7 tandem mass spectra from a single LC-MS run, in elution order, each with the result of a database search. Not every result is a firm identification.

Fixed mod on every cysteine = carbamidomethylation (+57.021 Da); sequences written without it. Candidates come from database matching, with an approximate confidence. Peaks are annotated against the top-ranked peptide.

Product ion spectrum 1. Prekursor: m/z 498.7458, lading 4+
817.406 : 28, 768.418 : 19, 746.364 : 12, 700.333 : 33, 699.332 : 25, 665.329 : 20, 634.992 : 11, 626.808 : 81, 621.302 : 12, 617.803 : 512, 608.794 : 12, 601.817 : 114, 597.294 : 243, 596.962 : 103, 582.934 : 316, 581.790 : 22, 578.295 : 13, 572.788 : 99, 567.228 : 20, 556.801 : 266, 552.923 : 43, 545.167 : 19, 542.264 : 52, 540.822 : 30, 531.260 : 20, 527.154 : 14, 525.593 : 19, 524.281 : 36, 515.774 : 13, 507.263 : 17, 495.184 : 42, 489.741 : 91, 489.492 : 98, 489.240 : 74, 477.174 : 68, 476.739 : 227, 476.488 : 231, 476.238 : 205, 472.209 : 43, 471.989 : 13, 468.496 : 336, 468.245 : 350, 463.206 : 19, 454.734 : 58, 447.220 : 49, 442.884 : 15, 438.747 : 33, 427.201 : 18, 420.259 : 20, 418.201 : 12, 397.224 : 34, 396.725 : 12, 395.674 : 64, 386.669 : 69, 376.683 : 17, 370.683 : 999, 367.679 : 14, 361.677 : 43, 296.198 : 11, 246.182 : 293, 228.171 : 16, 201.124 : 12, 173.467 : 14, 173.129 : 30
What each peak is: none made
Assignment: not identified
Measured neutral mass: 1990.954 Da

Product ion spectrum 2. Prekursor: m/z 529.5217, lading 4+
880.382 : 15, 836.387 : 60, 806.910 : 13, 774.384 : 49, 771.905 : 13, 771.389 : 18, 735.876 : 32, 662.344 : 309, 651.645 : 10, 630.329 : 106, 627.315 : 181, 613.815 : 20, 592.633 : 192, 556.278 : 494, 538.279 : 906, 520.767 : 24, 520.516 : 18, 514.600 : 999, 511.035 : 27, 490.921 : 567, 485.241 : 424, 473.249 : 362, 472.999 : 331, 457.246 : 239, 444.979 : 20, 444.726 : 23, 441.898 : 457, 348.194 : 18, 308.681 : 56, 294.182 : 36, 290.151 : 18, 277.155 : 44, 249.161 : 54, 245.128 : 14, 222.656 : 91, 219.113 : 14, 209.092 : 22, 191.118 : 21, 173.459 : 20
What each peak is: none made
Assignment: unknown
Measured neutral mass: 2114.058 Da

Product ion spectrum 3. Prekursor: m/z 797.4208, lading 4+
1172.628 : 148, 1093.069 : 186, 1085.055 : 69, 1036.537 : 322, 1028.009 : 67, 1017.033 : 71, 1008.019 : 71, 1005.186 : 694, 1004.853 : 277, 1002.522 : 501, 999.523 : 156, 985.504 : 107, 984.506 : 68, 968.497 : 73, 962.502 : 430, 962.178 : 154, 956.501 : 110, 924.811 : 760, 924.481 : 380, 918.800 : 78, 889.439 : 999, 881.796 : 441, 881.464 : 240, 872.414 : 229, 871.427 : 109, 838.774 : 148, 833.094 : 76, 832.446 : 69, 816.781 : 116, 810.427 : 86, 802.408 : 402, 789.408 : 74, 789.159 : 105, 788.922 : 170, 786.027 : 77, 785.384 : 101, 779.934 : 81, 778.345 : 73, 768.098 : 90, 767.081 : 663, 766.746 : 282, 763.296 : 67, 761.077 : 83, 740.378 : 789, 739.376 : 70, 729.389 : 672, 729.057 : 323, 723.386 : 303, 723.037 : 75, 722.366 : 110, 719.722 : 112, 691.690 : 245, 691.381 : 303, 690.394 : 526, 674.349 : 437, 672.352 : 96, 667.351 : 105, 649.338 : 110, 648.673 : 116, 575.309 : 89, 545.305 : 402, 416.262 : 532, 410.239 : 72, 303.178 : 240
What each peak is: none made
Assignment: not identified
Measured neutral mass: 3185.654 Da

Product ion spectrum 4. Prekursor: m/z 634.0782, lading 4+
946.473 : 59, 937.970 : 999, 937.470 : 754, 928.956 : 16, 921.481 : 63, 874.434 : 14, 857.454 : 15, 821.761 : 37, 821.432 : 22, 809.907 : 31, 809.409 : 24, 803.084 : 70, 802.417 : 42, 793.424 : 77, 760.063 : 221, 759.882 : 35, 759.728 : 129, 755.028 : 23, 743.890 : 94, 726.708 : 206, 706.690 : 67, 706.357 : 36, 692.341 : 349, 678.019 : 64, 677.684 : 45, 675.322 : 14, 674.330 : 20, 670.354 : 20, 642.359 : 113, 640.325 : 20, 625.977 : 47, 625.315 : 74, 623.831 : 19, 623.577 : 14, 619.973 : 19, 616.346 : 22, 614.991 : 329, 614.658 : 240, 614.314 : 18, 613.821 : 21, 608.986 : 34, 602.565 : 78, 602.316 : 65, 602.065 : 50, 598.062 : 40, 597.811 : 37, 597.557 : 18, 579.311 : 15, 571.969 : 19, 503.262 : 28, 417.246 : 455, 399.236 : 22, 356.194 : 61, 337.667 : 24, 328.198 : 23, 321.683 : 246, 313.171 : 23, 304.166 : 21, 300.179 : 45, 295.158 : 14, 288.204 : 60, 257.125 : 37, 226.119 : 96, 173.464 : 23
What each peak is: none made
Assignment: no reliable match
Measured neutral mass: 2532.284 Da

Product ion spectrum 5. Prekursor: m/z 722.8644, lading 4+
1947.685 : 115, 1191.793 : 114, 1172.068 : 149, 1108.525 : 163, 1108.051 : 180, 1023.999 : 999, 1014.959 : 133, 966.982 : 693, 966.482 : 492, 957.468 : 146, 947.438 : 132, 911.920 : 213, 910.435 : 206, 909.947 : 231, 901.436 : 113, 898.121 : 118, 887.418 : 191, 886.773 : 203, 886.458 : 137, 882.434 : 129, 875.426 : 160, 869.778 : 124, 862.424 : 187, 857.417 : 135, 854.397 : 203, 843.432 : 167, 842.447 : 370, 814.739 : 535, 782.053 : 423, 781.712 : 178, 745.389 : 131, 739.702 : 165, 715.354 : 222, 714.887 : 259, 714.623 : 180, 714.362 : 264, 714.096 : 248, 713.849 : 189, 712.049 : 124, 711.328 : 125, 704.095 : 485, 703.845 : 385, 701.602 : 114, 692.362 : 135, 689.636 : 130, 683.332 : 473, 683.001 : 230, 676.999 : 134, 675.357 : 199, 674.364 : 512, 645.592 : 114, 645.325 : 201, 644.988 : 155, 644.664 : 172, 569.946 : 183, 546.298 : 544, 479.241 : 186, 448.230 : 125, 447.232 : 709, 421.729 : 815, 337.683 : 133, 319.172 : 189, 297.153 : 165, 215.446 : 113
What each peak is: none made
Assignment: no reliable match
Measured neutral mass: 2887.428 Da

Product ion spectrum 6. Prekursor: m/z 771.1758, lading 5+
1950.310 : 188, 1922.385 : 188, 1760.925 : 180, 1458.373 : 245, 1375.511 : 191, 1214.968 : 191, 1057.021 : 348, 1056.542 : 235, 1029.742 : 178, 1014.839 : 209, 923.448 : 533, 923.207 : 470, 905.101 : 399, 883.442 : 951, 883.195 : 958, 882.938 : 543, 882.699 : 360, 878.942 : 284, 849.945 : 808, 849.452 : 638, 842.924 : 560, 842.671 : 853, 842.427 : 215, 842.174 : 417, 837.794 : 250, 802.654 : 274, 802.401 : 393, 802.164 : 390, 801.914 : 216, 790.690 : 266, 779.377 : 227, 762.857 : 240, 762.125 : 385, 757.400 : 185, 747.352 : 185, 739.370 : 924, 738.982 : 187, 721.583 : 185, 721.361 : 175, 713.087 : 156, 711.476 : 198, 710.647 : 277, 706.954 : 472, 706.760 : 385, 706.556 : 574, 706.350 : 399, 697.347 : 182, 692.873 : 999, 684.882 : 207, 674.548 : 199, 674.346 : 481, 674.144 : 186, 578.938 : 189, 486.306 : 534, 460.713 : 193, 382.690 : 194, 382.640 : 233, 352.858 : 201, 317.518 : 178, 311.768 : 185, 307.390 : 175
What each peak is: none made
Assignment: unassigned
Measured neutral mass: 3850.843 Da

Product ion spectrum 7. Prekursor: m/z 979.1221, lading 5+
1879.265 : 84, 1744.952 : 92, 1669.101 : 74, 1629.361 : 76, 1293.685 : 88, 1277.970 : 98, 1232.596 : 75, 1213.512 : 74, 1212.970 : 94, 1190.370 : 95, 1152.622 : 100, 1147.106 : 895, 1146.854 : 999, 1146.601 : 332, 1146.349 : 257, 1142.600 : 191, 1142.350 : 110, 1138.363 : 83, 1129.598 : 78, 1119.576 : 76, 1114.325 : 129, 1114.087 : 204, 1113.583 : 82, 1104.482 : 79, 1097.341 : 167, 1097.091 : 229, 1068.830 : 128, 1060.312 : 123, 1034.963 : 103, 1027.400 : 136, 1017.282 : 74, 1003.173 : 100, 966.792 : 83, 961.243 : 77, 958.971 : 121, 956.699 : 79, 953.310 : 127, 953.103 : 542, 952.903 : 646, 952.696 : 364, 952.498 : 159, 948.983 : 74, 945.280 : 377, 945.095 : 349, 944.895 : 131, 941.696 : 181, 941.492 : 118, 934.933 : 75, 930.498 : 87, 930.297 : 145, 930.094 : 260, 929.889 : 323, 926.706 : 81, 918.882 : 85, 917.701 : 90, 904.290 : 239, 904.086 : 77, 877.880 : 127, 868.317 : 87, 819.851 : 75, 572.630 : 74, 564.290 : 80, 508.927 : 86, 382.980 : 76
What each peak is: none made
Assignment: no peptide assigned
Measured neutral mass: 4890.574 Da

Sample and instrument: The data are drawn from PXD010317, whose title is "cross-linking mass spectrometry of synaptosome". The sample was prepared from Mus musculus. Conditions of this sample: run type: fraction series; strain: C57BL/6; material: cerebellum; extract: synaptosome fraction; treatment: DSSO cross-linking; fraction: SCX fraction 17. Digestion protease: trypsin. Setup: LTQ Orbitrap Elite, CID.